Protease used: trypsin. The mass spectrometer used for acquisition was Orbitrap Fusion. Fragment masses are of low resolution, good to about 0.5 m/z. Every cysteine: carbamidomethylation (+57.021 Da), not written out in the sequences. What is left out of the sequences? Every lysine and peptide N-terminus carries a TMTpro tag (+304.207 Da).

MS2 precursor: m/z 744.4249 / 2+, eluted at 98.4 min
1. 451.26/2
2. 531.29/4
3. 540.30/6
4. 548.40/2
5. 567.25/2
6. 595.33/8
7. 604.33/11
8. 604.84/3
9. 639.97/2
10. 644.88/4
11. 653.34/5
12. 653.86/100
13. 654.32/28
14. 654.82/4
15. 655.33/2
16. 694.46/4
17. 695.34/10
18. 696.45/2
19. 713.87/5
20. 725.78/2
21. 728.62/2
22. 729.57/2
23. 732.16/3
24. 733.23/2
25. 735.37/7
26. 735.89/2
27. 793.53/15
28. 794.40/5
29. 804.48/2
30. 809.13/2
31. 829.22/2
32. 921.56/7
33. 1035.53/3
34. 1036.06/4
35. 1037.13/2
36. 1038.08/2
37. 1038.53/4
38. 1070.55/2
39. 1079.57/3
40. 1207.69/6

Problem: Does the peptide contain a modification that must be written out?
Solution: None.

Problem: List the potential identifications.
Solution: LYLVQGTQVY 99%

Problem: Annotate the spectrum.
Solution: 567.25 (y5), 695.34 (y6), 694.46 (b3), 793.53 (b4), 921.56 (b5), 1079.57 (b7), 1207.69 (b8), 696.45 (y6 isotope)